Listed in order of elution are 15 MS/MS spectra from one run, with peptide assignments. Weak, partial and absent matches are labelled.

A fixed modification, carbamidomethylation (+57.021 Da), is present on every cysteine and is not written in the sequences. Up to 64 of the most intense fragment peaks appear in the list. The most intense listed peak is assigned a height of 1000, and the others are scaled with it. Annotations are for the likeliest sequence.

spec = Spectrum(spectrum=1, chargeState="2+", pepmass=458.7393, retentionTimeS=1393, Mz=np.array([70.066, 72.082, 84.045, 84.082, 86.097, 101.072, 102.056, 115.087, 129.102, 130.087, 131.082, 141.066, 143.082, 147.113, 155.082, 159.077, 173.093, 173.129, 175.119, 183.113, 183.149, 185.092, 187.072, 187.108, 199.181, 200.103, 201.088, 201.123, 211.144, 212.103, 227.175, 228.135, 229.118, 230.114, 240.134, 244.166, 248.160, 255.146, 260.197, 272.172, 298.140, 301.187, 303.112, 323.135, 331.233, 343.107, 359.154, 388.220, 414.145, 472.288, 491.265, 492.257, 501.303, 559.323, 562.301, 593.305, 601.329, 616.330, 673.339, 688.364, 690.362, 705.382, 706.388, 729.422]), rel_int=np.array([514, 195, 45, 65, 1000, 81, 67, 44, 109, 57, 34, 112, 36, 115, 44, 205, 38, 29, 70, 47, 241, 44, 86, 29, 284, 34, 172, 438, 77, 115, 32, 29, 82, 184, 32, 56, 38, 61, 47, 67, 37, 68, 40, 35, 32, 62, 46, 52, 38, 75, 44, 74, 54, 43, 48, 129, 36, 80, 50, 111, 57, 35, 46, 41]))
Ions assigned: imm(L/I) (86.097), imm(P) (70.066), a2 (201.123), imm(V) (72.082), y6 (688.364), b2 (229.118), y4 (472.288), y1 (175.119), y2 (272.172), imm(E) (102.056), y2-NH3 (255.146), imm(E-H2O) (84.045), b3-H2O (298.140), y5 (601.329), y4-NH3++ (228.135)
Rank 1: DLSETVPR, probability 70%; DLESLSPR, probability 5%; anything else, probability 25%
More than one peptide fits the precursor and some of the fragments.
Another precursor seems to contribute: ADIDISGPK, 2+, precursor 458.24. Ions: y1 (147.113), b2 (187.072), y2 (244.166), y3 (301.187), y4 (388.220), y5 (501.303), y6 (616.330)

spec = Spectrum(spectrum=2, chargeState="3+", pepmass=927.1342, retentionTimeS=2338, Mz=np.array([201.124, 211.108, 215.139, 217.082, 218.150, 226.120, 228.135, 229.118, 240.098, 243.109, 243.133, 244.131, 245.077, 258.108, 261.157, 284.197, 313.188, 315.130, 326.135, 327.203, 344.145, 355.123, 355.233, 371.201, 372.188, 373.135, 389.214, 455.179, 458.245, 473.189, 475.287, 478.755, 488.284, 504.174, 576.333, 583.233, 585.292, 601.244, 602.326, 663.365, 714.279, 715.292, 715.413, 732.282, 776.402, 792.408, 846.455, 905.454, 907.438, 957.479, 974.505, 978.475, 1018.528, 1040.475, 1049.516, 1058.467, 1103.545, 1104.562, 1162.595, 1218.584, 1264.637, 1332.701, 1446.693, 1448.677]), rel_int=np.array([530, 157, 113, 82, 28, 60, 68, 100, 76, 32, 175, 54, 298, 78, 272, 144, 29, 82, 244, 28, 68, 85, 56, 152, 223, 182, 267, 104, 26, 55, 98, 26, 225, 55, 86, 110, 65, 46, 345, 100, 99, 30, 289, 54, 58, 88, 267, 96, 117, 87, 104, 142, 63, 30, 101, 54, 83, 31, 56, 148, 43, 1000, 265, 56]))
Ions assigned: none made
Rank 1: none found

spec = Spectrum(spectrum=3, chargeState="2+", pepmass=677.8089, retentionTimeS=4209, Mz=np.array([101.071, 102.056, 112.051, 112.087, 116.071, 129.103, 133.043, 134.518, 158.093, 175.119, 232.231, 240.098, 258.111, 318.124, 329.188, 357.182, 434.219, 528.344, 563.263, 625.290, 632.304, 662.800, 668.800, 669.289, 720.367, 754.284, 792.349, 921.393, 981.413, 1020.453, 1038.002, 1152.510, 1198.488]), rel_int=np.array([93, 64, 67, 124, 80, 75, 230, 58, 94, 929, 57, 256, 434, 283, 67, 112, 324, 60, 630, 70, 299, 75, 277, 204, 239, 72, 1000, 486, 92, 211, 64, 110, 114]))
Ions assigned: none made
Rank 1: none found

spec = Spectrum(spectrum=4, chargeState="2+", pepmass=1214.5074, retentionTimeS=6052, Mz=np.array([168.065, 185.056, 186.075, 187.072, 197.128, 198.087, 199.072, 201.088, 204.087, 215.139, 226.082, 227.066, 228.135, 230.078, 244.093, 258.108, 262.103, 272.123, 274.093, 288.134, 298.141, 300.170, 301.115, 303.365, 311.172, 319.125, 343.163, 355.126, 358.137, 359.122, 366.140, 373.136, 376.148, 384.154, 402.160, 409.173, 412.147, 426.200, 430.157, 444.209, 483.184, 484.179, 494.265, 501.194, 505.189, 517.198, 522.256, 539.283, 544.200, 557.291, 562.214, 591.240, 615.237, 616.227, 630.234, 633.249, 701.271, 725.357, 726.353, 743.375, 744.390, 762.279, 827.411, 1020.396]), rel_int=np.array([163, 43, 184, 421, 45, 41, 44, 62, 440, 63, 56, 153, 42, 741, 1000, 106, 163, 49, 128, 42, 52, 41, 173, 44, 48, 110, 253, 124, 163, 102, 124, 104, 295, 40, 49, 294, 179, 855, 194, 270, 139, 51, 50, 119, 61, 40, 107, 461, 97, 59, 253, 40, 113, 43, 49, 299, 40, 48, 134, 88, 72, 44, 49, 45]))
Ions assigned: none made
Rank 1: no reliable match

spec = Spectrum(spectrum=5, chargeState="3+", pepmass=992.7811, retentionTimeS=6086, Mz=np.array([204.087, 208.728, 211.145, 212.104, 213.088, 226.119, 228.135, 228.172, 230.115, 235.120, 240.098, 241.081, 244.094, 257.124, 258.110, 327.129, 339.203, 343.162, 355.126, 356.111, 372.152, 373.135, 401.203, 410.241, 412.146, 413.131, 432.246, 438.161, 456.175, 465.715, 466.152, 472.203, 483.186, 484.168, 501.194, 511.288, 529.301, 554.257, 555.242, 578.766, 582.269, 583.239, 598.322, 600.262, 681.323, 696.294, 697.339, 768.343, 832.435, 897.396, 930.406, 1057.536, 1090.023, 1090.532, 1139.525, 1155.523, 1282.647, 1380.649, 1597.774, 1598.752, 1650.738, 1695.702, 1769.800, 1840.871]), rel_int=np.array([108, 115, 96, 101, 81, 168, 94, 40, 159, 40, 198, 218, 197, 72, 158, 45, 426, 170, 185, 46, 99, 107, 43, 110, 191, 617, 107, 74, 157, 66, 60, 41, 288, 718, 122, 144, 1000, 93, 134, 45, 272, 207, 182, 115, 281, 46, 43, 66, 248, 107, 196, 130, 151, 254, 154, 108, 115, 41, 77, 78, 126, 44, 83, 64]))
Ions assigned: none made
Rank 1: unassigned

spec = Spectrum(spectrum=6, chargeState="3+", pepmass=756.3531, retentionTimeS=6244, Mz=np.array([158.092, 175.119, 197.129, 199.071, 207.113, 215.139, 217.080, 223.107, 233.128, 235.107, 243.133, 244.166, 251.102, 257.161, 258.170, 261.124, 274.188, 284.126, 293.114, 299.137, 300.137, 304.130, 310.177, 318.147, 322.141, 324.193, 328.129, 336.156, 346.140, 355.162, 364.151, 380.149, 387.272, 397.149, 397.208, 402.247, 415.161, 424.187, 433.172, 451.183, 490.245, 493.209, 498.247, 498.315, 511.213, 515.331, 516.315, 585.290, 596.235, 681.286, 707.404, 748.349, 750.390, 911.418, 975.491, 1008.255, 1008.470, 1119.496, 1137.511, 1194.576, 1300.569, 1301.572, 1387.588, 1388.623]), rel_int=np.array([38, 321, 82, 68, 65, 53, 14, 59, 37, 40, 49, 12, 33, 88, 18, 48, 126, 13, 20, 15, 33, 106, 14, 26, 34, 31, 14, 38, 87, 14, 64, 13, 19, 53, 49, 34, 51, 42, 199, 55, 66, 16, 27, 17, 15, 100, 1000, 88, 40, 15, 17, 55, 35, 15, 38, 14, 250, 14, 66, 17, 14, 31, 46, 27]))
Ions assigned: none made
Rank 1: unknown

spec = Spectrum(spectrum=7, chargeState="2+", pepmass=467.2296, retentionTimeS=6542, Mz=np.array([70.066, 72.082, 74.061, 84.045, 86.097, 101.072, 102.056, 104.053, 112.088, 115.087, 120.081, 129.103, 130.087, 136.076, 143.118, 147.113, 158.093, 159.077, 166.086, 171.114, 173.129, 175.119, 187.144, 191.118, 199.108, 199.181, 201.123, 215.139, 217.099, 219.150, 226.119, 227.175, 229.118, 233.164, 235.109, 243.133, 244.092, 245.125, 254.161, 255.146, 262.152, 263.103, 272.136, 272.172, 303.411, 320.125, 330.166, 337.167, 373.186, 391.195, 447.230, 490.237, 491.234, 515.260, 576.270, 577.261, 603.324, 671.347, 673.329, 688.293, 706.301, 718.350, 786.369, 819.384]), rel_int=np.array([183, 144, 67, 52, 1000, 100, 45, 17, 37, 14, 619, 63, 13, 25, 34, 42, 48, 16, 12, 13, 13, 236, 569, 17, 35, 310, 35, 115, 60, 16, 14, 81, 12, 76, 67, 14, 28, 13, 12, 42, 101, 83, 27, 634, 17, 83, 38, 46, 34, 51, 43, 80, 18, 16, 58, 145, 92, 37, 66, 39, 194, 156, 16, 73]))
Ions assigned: y2 (272.172), imm(F) (120.081), y1 (175.119), imm(P) (70.066), imm(V) (72.082), imm(Q) (101.072), b3 (320.125), b2 (263.103), a2 (235.109), imm(Q-NH3) (84.045), y1-NH3 (158.093), y2-NH3 (255.146), imm(R-NH3) (112.088), y6 (671.347), y7 (786.369), y4 (515.260), y2-H2O (254.161)
Rank 1: FDGVQDPR, probability 85%; anything else, probability 15%

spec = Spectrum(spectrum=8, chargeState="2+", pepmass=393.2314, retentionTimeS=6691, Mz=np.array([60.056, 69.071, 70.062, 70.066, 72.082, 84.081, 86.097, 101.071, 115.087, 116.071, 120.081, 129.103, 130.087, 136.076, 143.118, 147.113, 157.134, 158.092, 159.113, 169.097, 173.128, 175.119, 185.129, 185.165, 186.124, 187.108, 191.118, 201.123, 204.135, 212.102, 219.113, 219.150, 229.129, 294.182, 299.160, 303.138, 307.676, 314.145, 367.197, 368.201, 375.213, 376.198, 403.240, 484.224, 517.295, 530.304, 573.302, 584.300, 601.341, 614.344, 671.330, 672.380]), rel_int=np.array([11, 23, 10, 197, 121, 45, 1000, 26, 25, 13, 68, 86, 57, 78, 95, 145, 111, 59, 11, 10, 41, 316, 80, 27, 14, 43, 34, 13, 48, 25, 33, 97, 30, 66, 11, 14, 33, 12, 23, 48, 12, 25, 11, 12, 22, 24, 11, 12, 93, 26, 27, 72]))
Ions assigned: imm(L/I) (86.097), y1 (175.119), a2 (157.134), y5 (601.341), b2 (185.129), y6 (672.380), y1-NH3 (158.092), imm(Q) (101.071), y4 (530.304), internal ANQ (314.145)
Rank 1: IAANQLR, probability 60%; anything else, probability 40%

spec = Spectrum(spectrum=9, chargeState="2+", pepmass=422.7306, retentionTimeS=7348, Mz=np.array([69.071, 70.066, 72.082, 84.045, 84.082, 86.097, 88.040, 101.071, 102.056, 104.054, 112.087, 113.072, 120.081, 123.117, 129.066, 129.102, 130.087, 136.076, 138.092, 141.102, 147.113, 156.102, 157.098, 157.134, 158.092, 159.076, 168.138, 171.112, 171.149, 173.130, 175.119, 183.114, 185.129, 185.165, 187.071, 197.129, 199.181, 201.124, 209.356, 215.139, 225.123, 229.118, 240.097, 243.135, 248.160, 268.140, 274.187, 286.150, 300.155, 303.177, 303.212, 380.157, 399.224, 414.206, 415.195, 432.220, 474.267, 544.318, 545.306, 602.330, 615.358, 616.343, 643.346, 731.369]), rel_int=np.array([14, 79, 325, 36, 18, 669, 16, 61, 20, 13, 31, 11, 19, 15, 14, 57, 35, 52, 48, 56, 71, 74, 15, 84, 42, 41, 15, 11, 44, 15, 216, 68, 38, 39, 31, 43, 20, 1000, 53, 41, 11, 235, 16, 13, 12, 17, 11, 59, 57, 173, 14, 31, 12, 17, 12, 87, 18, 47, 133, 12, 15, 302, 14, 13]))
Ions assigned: a2 (201.124), imm(L/I) (86.097), y5 (616.343), b2 (229.118), y1 (175.119), y2 (303.177), y4 (545.306), y3 (432.220), internal IA-CO (157.134), imm(Q) (101.071), y2-NH3 (286.150), b3 (300.155), y1-NH3 (158.092), internal LE-CO (215.139), internal IA (185.129), imm(E-H2O) (84.045), imm(R-NH3) (112.087), imm(E) (102.056), y3-H2O (414.206), a1 (88.040), internal LE (243.135), y3-NH3 (415.195), internal LE-H2O (225.123)
Rank 1: DIALEQR, probability 75%; anything else, probability 25%

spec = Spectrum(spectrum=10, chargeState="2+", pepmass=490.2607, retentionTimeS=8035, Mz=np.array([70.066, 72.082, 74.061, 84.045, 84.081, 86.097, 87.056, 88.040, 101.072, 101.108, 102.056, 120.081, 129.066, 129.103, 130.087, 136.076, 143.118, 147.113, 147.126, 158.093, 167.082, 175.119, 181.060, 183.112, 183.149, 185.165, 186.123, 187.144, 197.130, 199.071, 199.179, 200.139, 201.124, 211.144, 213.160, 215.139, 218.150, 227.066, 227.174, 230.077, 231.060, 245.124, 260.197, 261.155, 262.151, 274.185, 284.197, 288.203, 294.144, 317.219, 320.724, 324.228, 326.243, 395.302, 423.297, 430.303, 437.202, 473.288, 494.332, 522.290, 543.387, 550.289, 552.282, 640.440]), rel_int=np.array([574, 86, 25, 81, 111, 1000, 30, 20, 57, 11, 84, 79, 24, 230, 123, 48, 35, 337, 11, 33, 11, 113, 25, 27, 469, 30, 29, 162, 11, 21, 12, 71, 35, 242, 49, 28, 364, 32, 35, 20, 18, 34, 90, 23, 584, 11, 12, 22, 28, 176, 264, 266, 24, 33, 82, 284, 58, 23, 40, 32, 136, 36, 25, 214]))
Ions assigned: imm(L/I) (86.097), y1 (147.113), y1-H2O (129.103), a2 (187.144), y1-NH3 (130.087), imm(K-NH3) (84.081), imm(V) (72.082), imm(Y) (136.076), imm(N) (87.056), b2 (215.139), y5 (552.282), a1 (74.061), y2 (261.155), imm(K) (101.108), b2-H2O (197.130)
Rank 1: TLNVGAYNK, probability 25%; anything else, probability 75%

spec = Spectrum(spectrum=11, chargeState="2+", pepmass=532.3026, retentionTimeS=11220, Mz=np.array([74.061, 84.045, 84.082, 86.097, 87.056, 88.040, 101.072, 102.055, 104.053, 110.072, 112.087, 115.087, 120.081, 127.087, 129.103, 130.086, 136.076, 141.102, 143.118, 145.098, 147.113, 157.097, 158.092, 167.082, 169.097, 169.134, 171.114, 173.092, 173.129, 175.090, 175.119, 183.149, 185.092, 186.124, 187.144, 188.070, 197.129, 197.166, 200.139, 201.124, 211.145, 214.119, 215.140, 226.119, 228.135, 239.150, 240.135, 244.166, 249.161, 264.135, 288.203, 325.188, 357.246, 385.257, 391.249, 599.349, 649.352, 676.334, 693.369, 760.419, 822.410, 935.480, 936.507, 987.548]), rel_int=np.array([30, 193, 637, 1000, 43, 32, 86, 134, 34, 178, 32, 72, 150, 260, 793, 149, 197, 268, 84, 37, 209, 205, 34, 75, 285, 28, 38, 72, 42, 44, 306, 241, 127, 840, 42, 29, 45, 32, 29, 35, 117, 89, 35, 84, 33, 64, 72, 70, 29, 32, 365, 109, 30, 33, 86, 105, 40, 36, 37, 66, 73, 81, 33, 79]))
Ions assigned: imm(L/I) (86.097), imm(K-NH3) (84.082), y1 (175.119), imm(Y) (136.076), imm(E-H2O) (84.045), imm(E) (102.055), imm(Q) (101.072), y7 (935.480), y6 (822.410), imm(N) (87.056), y5 (693.369), y5-NH3 (676.334), y1-NH3 (158.092), imm(R-NH3) (112.087)
Rank 1: KLEQLYNR, probability 75%; anything else, probability 25%

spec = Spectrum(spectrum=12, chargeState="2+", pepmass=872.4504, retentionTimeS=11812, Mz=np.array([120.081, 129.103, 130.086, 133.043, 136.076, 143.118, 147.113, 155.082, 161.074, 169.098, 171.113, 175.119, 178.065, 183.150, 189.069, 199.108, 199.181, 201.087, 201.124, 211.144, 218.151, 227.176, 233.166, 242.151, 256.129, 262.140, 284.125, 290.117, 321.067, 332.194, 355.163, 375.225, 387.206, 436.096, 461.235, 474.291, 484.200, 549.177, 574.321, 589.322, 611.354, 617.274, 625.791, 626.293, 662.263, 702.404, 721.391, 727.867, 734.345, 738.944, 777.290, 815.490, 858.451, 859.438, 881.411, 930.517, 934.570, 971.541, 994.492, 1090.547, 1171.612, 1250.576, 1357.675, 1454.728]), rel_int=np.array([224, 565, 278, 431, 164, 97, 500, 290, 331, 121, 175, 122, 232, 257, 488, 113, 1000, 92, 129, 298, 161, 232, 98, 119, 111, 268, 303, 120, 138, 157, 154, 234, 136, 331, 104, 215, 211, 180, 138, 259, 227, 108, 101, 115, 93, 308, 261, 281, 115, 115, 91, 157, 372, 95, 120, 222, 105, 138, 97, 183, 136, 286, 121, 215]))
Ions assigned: none made
Rank 1: none found

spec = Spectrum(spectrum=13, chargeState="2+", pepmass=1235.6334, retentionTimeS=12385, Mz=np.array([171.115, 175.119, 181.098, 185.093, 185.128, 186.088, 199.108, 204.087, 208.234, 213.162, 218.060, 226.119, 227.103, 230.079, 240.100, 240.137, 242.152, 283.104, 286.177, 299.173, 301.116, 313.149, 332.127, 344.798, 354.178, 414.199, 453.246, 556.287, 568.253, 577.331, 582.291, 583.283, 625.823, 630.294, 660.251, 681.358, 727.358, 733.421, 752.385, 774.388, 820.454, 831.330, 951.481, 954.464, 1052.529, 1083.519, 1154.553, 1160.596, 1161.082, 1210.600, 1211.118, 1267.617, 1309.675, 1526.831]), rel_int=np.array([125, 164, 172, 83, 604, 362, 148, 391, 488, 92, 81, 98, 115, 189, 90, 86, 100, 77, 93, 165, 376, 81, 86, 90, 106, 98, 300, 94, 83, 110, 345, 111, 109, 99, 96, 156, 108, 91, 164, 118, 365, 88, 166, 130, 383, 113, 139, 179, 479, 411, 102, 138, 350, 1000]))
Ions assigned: none made
Rank 1: no reliable match

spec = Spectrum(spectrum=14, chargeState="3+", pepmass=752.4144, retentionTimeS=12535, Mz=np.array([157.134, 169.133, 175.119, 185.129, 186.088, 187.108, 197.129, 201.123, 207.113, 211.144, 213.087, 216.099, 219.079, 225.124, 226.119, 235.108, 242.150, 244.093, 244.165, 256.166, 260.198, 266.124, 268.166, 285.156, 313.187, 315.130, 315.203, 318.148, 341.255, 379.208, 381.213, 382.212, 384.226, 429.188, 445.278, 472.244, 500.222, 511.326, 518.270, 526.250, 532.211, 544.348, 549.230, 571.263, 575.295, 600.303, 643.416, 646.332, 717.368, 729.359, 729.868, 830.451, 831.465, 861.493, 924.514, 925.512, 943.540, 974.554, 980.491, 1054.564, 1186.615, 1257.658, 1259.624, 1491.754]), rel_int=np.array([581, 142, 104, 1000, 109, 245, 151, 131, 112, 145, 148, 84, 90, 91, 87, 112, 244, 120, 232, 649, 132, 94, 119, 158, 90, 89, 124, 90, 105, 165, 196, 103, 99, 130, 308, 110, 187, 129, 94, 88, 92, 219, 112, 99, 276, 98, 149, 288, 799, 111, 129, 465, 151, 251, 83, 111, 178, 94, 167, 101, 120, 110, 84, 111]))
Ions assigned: none made
Rank 1: no peptide assigned

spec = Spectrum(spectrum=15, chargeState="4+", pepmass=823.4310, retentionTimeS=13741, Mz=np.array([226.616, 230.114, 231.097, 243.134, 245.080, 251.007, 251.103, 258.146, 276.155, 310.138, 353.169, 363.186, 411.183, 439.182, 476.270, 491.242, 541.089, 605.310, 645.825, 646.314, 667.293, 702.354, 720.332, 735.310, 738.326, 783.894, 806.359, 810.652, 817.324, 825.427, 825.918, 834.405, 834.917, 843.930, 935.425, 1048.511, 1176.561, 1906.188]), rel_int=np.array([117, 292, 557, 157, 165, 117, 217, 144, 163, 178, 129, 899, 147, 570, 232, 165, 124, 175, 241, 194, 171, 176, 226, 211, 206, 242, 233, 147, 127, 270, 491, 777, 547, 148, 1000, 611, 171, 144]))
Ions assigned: none made
Rank 1: none found

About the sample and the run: organism=Felis catus. Sample conditions: material: brain tissue; health: healthy. The proteins had been digested by trypsin. Acquisition details: instrument Q Exactive HF, fragmentation HCD.